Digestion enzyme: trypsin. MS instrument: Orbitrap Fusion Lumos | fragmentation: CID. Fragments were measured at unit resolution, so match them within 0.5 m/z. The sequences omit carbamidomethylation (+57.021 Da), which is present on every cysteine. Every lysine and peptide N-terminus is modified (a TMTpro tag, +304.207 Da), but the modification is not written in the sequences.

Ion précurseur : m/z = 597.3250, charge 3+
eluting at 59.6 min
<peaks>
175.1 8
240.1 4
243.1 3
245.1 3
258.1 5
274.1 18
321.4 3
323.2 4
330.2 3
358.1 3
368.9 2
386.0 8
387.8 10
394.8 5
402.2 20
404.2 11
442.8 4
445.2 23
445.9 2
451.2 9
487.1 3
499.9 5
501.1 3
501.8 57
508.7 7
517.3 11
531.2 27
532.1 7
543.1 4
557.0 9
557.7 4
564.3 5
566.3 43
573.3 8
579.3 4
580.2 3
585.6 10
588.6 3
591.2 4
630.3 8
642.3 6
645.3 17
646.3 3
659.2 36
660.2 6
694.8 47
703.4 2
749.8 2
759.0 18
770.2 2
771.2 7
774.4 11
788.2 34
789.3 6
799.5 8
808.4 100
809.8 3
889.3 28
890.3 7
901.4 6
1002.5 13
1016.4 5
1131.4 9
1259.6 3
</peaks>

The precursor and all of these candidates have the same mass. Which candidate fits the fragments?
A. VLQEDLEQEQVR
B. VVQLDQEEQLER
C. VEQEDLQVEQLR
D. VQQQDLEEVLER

Choice A, VLQEDLEQEQVR. The b and y ions that match come to 21 for A, 4 for B, 4 for C and 14 for D.

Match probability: 99%
Annotation: 175.1 [y1+]; 274.1 [y2+]; 402.2 [y3+]; 531.2 [y4+]; 659.2 [y5+]; 330.2 [y5++]; 788.2 [y6+]; 394.8 [y6++]; 901.4 [y7+]; 451.2 [y7++]; 1016.4 [y8+]; 508.7 [y8++]; 573.3 [y9++]; 404.2 [b1+]; 517.3 [b2+]; 645.3 [b3+]; 774.4 [b4+]; 387.8 [b4++]; 889.3 [b5+]; 445.2 [b5++]; 1002.5 [b6+]; 501.8 [b6++]; 1131.4 [b7+]; 566.3 [b7++]; 1259.6 [b8+]; 630.3 [b8++]; 694.8 [b9++]; 759.0 [b10++]; 808.4 [b11++]; 642.3 [y5-NH3+]; 564.3 [y9-H2O++]; 749.8 [b10-H2O++]; 799.5 [b11-H2O++]; 532.1 [y4+ M+1]; 646.3 [b3+ M+1]; 660.2 [y5+ M+1]; 789.3 [y6+ M+1]; 890.3 [b5+ M+1]